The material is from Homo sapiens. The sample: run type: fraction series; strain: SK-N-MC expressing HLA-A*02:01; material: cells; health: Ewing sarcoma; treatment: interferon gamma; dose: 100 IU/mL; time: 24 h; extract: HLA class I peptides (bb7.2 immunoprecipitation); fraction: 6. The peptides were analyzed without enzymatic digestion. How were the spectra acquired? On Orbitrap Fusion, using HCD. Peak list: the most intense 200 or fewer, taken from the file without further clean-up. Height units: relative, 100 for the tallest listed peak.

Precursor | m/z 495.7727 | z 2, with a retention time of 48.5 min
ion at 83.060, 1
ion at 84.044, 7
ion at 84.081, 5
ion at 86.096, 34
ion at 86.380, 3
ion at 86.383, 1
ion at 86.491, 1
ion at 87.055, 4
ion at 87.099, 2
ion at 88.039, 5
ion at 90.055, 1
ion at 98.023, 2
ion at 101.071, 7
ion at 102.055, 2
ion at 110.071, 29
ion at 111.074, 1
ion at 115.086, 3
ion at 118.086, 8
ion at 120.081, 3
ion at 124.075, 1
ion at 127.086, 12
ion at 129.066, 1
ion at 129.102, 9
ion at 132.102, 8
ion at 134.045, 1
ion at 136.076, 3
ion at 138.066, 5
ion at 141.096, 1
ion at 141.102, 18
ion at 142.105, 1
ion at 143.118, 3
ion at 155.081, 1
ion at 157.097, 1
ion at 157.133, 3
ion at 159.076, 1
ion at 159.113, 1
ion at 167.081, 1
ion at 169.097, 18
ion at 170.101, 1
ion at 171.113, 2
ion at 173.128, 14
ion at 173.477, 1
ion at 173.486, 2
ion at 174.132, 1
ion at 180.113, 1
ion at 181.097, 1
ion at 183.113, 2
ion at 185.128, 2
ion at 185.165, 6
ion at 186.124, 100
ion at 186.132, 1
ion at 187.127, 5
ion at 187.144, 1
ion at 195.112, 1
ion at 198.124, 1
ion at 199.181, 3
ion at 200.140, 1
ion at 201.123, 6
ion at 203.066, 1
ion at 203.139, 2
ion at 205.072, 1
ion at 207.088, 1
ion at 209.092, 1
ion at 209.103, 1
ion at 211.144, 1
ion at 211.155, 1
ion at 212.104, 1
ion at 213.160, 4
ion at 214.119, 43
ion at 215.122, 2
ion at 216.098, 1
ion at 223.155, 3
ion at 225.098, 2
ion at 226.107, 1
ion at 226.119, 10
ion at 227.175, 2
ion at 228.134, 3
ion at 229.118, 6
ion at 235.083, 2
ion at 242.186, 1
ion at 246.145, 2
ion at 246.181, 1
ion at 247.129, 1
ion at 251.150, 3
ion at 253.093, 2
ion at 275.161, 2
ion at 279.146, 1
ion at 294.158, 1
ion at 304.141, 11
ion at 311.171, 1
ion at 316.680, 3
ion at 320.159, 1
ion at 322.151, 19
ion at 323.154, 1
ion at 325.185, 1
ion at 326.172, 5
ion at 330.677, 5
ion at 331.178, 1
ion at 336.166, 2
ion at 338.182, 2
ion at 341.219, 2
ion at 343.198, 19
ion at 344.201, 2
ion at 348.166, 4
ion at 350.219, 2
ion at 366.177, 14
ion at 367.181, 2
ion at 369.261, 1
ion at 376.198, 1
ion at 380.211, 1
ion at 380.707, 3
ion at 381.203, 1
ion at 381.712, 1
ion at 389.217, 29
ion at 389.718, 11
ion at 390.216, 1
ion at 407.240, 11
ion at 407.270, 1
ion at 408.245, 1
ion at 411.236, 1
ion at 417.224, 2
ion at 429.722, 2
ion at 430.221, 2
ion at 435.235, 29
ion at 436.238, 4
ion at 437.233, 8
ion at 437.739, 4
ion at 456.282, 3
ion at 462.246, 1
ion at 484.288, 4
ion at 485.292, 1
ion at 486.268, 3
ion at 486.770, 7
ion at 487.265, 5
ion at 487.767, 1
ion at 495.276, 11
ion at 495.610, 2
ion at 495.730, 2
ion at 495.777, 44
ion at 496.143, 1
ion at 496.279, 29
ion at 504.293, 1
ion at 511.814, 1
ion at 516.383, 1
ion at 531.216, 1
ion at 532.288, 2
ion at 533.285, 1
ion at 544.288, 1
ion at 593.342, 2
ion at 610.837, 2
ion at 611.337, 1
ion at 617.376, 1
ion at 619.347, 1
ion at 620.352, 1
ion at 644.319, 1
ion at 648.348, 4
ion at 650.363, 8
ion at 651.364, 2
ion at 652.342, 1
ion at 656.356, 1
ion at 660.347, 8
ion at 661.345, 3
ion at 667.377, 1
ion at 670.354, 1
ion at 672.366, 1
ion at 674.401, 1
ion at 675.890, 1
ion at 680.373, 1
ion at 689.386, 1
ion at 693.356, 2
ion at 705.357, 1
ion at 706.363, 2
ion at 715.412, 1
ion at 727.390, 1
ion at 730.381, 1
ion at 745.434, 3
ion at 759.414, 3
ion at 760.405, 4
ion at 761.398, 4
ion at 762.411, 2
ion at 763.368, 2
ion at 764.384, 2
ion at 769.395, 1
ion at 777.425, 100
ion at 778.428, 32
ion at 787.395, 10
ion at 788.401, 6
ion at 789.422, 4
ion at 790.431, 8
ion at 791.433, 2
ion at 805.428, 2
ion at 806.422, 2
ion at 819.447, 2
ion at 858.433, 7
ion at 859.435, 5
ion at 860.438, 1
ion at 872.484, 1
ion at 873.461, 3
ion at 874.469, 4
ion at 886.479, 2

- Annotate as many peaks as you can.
  84.044 (imm(Q-NH3)) | 86.096 (imm(L/I)) | 87.055 (a(1)) | 101.071 (imm(Q)) | 110.071 (imm(H)) | 111.074 (imm(H) 13C) | 118.086 (y(1)) | 186.124 (a(2)) | 187.127 (a(2) 13C) | 198.124 (int(PQ-CO)) | 207.088 (int(SH-H2O)) | 211.144 (int(LP)) | 214.119 (b(2)) | 215.122 (b(2) 13C) | 223.155 (int(HL-CO)) | 225.098 (int(SH)) | 226.119 (int(PQ)) | 228.134 (y(2)-H2O) | 229.118 (y(2)-NH3) | 246.145 (y(2)) | 251.150 (int(HL)) | 304.141 (int(PSH-H2O)) | 311.171 (b(3)) | 322.151 (int(PSH)) | 323.154 (int(PSH) 13C) | 325.185 (y(3)-H2O) | 326.172 (y(3)-NH3) | 338.182 (int(SHL)) | 343.198 (y(3)) | 344.201 (y(3) 13C) | 380.211 (y(7)-H2O²⁺) | 380.707 (y(7)-NH3²⁺) | 389.217 (y(7)²⁺) | 389.718 (y(7)²⁺ 13C) | 390.216 (y(7)²⁺ 13C2) | 435.235 (int(PSHL)) | 436.238 (int(PSHL) 13C) | 437.233 (b(8)²⁺) | 437.739 (b(8)²⁺ 13C) | 456.282 (y(4)) | 486.770 (precursor-H2O²⁺) | 495.777 (precursor²⁺) | 496.279 (precursor²⁺ 13C) | 532.288 (int(PSHLP)) | 593.342 (y(5)) | 620.352 (a(6)) | 648.348 (b(6)) | 660.347 (int(PSHLPQ)) | 661.345 (int(PSHLPQ) 13C) | 680.373 (y(6)) | 727.390 (b(7)-H2O) | 759.414 (y(7)-H2O) | 760.405 (y(7)-NH3) | 777.425 (y(7)) | 778.428 (y(7) 13C) | 873.461 (b(8))

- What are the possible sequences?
  NVPSHLPQV (very strong, 99%)
Likely co-fragmented peptide: VIHPGLQEV (2+), giving 213.160 (b(2)) | 247.129 (y(2)) | 350.219 (b(3)) | 504.293 (b(5)) | 617.376 (b(6)) | 745.434 (b(7))